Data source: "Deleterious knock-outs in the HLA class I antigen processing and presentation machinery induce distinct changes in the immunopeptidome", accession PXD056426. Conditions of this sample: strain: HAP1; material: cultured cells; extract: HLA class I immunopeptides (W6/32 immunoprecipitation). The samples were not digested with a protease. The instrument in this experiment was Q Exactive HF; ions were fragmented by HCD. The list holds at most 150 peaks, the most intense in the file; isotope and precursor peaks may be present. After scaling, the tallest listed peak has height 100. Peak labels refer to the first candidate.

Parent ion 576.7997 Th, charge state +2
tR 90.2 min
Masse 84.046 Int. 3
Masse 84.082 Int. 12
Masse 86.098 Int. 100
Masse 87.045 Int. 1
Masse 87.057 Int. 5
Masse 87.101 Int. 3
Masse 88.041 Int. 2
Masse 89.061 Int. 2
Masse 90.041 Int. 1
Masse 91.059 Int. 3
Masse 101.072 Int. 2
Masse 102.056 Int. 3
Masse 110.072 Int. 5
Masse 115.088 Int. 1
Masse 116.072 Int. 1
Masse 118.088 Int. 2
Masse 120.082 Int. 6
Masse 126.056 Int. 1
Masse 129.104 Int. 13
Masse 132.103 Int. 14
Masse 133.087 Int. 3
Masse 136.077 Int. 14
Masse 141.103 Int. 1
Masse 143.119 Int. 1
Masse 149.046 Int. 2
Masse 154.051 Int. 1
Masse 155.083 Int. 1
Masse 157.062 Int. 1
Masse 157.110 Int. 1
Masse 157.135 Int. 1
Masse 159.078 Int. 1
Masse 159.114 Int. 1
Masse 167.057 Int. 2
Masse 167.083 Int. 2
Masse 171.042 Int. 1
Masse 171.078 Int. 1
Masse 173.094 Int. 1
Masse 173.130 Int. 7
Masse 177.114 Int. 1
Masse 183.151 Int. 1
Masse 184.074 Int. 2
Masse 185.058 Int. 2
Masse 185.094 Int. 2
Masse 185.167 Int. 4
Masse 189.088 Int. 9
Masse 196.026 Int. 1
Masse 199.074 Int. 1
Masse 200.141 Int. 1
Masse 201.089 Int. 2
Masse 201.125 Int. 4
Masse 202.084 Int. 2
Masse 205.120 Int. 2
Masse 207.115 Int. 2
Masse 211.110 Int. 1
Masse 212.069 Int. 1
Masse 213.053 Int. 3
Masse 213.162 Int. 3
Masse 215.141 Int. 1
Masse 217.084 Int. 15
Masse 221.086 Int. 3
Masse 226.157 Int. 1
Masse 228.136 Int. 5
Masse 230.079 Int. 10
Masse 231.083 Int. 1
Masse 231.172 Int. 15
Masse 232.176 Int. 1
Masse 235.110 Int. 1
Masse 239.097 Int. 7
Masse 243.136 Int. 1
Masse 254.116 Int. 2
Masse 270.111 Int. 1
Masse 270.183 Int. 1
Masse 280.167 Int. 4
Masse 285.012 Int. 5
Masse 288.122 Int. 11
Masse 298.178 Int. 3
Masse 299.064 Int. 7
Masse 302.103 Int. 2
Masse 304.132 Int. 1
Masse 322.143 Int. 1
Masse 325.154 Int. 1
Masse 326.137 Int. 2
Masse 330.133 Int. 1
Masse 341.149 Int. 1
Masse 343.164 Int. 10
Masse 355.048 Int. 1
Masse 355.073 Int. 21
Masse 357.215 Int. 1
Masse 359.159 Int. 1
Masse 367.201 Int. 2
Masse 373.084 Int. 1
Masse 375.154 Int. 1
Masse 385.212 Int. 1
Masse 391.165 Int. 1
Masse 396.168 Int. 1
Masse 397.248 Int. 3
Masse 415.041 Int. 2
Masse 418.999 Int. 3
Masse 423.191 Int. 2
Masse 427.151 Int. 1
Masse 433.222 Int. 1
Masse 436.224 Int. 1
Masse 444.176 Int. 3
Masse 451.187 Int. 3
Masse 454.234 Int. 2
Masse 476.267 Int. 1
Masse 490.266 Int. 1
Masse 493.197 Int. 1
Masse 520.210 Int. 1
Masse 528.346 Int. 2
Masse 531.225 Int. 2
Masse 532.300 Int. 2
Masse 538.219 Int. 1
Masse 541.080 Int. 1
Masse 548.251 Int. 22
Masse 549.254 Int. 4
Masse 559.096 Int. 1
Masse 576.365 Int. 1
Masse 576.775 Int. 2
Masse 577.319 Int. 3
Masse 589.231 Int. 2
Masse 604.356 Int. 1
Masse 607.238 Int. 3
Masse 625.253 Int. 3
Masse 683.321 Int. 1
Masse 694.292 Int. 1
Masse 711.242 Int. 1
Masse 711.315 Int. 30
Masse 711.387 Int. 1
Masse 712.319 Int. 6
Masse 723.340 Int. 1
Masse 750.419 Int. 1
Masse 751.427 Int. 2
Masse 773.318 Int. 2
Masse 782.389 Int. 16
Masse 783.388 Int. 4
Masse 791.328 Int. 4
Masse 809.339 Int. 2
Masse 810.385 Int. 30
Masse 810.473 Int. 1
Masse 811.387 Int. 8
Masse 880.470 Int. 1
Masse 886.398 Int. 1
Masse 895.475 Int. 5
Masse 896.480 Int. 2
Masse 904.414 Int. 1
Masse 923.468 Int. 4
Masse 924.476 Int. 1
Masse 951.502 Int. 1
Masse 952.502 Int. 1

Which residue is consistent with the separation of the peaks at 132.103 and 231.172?
Gap of 99.069 observed, consistent with residue mass 99.068 for valine (V).

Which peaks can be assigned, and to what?
132.103 y1, 231.172 y2, 528.346 y5, 217.084 b2, 288.122 b3, 451.187 b4, 538.219 b5, 625.253 b6, 809.339 b8, 213.162 y2-H2O, 199.074 b2-H2O, 270.111 b3-H2O, 520.210 b5-H2O, 607.238 b6-H2O, 791.328 b8-H2O, 904.414 b9-H2O, 189.088 a2, 423.191 a4, 280.167 internal PSI-H2O, 298.178 internal PSI, 304.132 internal AYS-H2O, 322.143 internal AYS, 359.159 internal SSPS, 385.212 internal SPSI, 397.248 internal PSIV, 84.046 E-H2O immonium, 86.098 L/I immonium, 102.056 E immonium, 136.077 Y immonium, 87.101 L/I immonium isotope, 232.176 y2 isotope

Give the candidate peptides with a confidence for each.
SEAYSSPSIVL
P(correct): 99%

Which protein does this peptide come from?
Dolichyl-diphosphooligosaccharide--protein glycosyltransferase subunit STT3A (STT3A, P46977), residues 480 to 490.

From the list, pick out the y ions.
y1, y2 and y5.